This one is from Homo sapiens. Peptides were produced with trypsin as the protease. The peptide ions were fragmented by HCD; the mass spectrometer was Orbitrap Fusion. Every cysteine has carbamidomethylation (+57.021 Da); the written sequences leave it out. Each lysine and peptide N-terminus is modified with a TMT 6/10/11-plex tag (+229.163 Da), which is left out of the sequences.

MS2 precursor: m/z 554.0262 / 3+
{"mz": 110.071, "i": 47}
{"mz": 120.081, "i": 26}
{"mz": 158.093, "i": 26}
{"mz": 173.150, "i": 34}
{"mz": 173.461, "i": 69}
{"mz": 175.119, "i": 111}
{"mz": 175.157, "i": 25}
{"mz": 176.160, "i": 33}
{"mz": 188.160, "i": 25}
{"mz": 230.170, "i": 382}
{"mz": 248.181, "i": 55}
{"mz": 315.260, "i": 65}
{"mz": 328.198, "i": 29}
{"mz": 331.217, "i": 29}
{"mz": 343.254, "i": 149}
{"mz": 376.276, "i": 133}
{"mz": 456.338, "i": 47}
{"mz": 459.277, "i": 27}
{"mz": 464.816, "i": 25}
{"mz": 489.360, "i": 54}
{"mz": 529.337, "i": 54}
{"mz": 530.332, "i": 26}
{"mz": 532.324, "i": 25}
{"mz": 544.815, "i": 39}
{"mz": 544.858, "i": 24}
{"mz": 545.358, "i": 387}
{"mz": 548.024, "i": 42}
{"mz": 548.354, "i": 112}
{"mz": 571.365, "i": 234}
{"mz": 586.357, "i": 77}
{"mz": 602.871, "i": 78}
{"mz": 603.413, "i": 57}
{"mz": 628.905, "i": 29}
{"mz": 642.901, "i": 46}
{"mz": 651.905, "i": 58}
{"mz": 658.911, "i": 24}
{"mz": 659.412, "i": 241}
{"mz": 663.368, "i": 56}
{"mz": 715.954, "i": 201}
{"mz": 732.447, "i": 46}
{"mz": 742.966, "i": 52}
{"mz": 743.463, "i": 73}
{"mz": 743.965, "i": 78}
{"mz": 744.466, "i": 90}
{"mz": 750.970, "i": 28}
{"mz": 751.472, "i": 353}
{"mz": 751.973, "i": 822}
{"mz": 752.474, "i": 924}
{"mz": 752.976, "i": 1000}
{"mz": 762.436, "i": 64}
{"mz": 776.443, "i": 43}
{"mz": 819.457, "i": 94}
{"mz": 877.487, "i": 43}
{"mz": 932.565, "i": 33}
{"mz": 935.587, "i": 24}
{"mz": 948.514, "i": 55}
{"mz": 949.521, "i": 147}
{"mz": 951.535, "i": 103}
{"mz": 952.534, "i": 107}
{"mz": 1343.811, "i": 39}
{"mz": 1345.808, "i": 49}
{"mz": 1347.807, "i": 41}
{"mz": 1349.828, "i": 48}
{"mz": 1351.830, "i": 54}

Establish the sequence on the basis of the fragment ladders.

Since the precursor at m/z 554.0262 has charge 3+, its neutral mass is 1659.057 Da.

y series | from C-terminus | start H2O + H+ (19.018):
y1 376.276: +357.258 = K(+229.16)
y2 489.360: +113.084 = L/I
y4 732.447: +243.087 = possibly D + Q, or E + N, or G + W
End of the y ladder to MH+: 927.62 = a gap that this step does not resolve

b-ion ladder, read starting at the N-terminus, from a single proton (1.007):
b1 343.254: +342.247 = L/I with the terminal +229.16
b2 456.338: +113.084 = L/I
b3 571.365: +115.027 = D

Across the two ladders, b 571.365 to the complement of y 732.447: 357.26 = K(+229.16)

So far the sequence reads LLDK[243.087]LK, with masses in place of the unread parts. Leu and Ile weigh the same, so both are written L.

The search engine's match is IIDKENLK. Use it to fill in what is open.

EN accounts for the 243.087 gap (calc. 243.086).
The whole peptide comes to 1659.054 Da, against 1659.057 measured.

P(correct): 99%
Matched peaks: 230.17 tag ion, 315.26 a_1, 343.25 b_1, 376.28 y_1, 456.34 b_2, 464.82 b_4(2+), 489.36 y_2, 529.34 b_5(2+), 545.36 y_5(2+), 548.02 prec-H2O(3+), 548.35 prec-NH3(3+), 571.37 b_3, 586.36 b_6(2+), 602.87 y_6(2+), 642.90 b_7(2+), 659.41 y_7(2+), 732.45 y_4
Further peaks fit a co-eluting peptide: TQFGVGLR [z=2] - 175.12 y_1, 459.28 b_2, 663.37 b_4, 762.44 b_5, 776.44 y_7, 819.46 b_6